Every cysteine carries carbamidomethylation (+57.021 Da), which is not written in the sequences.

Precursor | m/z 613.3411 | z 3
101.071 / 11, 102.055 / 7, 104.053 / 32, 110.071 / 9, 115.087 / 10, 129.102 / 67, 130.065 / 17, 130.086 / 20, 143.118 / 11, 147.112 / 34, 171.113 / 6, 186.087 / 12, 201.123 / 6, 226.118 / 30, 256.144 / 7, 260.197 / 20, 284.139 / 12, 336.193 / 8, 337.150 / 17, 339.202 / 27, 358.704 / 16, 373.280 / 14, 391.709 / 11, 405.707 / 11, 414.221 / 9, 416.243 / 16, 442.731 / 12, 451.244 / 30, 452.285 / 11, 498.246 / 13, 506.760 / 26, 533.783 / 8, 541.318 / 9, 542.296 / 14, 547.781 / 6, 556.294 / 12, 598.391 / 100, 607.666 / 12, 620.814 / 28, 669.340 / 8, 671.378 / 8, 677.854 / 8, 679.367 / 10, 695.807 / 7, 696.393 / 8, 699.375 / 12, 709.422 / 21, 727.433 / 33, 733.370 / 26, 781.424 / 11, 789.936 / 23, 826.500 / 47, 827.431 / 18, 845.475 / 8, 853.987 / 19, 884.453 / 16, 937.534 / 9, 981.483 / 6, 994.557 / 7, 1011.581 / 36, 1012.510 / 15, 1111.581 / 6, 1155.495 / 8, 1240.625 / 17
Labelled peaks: 147.112 [y1], 260.197 [y2], 373.280 [y3], 598.391 [y5], 727.433 [y6], 826.500 [y7], 1011.581 [y9], 789.936 [y13(2+)], 853.987 [y14(2+)], 416.243 [b3], 699.375 [b5], 827.431 [b6], 414.221 [b6(2+)], 884.453 [b7], 442.731 [b7(2+)], 1012.510 [b8], 506.760 [b8(2+)], 1111.581 [b9], 556.294 [b9(2+)], 1240.625 [b10], 620.814 [b10(2+)], 669.340 [b11(2+)], 733.370 [b12(2+)], 129.102 [y1-H2O], 130.086 [y1-NH3], 709.422 [y6-H2O], 937.534 [y8-NH3], 994.557 [y9-NH3], 781.424 [y13-NH3(2+)], 845.475 [y14-NH3(2+)], 405.707 [b6-NH3(2+)], 498.246 [b8-NH3(2+)], 547.781 [b9-NH3(2+)], 671.378 [a5], 607.666 [prec-NH3(3+)], 186.087 [int QG], 226.118 [int PQ], 256.144 [int PW-CO], 284.139 [int PW], 339.202 [int PQL], 452.285 [int PQLL], 101.071 [imm(Q)], 102.055 [imm(E)], 104.053 [imm(M)]
Ranking:
1. MKRPWQGQVEPQLLK: 99%
Monoisotopic mass: 1837.0033 Da
Error: -1.0 ppm
Share of listed intensity explained: 80%
Source protein: Galactose-1-phosphate uridylyltransferase (GALT, P07902)
Protein positions: 49-63
Residues whose order the peaks leave open: P4-W5

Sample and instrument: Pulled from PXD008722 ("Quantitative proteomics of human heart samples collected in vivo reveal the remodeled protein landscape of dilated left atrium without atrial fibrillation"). Species of origin: Homo sapiens. Recorded for this sample: material: right atrium biopsy; clinical group: mitral valve regurgitation; fraction: 3. enzyme=trypsin. Which instrument and fragmentation? Q Exactive and HCD.